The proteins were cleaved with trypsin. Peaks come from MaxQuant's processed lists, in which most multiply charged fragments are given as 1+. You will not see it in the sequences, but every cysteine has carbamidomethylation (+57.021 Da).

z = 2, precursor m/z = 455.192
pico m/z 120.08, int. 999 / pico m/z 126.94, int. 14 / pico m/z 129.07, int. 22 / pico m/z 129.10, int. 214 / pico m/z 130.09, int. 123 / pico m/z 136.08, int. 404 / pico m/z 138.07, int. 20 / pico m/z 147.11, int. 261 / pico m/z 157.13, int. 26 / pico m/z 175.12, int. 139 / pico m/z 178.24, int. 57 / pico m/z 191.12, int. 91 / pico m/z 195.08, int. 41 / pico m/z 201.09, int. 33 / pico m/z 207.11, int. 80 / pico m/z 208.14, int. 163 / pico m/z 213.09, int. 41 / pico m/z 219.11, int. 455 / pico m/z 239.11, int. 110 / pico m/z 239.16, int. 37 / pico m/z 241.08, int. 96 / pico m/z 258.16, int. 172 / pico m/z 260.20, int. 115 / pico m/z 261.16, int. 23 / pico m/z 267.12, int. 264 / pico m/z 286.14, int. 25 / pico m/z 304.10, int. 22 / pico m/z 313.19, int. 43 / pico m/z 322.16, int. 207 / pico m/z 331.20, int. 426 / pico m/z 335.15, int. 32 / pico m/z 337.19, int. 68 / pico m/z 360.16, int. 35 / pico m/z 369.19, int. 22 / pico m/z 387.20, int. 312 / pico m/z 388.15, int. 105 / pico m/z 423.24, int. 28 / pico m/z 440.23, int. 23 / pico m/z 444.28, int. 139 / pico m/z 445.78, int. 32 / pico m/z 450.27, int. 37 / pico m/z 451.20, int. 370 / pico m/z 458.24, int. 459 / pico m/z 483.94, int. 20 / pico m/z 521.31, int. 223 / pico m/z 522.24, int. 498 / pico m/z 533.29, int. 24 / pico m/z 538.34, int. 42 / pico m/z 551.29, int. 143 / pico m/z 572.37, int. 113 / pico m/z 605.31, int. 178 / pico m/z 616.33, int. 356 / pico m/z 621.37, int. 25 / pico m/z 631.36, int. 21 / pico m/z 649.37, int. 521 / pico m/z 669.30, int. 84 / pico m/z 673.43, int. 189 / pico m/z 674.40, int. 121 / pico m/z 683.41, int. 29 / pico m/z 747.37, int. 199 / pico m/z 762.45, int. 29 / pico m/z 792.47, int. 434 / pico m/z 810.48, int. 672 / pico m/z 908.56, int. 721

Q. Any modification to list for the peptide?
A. The answer is yes: cyclisation to pyroglutamate on the N-terminus and oxidation on M6.

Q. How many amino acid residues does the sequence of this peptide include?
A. A total of 7 residues.

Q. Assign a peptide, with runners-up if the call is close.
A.
  [-17.0265]-QEFAEM[+15.9949]R, 98%

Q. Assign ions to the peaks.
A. 175.12: y1, 322.16: y2, 451.20: y3, 522.24: y4, 669.30: y5, 335.15: y5++, 241.08: b2, 388.15: b3, 258.16: y2-CH4SO, 387.20: y3-CH4SO, 458.24: y4-CH4SO, 605.31: y5-CH4SO, 213.09: a2, 360.16: a3, 120.08: F immonium

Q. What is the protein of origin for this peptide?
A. Complement component 1 Q subcomponent-binding protein, mitochondrial isoform X1 (LOC118269064, A0A9R0D4C4, Spodoptera frugiperda), residues 171 to 177 (other genes whose proteins hold it: 2).

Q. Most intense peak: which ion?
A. At m/z 120.08: F immonium, corresponding to the immonium ion of phenylalanine.

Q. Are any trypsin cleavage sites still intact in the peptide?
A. Missed cleavages: none.

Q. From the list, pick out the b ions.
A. b2 and b3.